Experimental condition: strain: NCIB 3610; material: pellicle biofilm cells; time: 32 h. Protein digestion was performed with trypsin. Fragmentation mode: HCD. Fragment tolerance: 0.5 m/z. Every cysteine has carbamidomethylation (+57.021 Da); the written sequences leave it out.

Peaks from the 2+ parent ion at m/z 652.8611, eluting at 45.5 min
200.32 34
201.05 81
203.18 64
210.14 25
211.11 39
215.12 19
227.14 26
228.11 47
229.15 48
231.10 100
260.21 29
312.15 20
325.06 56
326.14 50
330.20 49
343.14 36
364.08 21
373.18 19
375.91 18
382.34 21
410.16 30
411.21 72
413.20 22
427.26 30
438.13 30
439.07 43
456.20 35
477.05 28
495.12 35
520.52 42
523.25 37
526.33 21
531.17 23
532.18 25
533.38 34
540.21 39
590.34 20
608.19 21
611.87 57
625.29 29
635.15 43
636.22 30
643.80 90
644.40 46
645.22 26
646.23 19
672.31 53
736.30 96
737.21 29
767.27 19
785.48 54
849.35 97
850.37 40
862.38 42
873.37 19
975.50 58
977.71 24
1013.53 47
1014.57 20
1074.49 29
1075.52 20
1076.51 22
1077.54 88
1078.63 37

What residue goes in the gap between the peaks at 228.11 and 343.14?
The gap equals 115.03 and corresponds to aspartate (D), which has a residue mass of 115.03.

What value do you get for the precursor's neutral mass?
The expression (m/z − 1.00728) × 2 evaluates to 1303.708 Da.

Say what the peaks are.
260.21 [y2 +IK], 373.18 [y3 +L], 520.52 [y4 +M[Oxidation]], 635.15 [y5 +D], 736.30 [y6 +T], 849.35 [y7 +I], 1077.54 [y9 +DI], 228.11 [b2 +QV], 343.14 [b3 +D], 456.20 [b4 +I], 785.48 [b7 +ITD], 210.14 [b2-H2O], 211.11 [b2-NH3], 325.06 [b3-H2O], 438.13 [b4-H2O], 767.27 [b7-H2O], 643.80 [parent-H2O^2], 737.21 [y6+i], 850.37 [y7+i], 1078.63 [y9+i]

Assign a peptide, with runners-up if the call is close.
QVDIITDM[Oxidation]LIK
Probability: 99%

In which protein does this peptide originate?
Iron(3+)-hydroxamate-binding protein YxeB (yxeB, P54941), residues 304 to 314.